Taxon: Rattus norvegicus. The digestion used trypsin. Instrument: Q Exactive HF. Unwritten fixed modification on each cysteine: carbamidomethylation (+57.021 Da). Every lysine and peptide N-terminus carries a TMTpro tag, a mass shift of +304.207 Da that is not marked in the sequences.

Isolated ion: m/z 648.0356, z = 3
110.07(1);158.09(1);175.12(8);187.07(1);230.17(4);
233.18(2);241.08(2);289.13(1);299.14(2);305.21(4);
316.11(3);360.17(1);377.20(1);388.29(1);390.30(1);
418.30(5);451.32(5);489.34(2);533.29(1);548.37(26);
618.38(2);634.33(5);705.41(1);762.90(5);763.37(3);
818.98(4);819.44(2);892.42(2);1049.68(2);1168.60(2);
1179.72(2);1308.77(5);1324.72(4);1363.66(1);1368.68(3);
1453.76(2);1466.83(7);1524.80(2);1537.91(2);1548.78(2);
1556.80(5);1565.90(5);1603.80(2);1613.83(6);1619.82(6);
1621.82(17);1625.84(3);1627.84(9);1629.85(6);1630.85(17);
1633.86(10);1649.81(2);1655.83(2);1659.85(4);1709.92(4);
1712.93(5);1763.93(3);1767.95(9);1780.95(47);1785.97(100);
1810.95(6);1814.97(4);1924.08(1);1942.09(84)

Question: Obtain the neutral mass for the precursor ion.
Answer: 1941.085 Da, the result of (m/z minus 1.00728) times 3.

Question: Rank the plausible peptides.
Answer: {"LAEKEETGVAMR": "99%"}

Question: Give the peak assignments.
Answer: y1-NH3 (158.09); y1 (175.12); y2-NH3 (289.13); tag ion (305.21); y3-NH3 (360.17); y3 (377.20); a1 (390.30); b1 (418.30); b2 (489.34); y5 (533.29); b3 (618.38); y6 (634.33); b7(2+) (705.41); y11(2+) (762.90); y7 (763.37); b10(2+) (818.98); y8 (892.42); b5 (1179.72); b6 (1308.77); y9 (1324.72); y10 (1453.76); b8 (1466.83); y11 (1524.80); a9 (1537.91); b9 (1565.90); parent (1942.09)

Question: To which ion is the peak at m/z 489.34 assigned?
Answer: Peak m/z 489.34 -> b2: the first 2 residues (LA), charge 1+.

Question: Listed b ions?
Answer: b1, b2, b3, b5, b6, b7, b8, b9 and b10.

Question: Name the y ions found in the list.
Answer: y1, y3, y5, y6, y7, y8, y9, y10 and y11.

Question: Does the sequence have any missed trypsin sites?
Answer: 1, C-terminal to K4.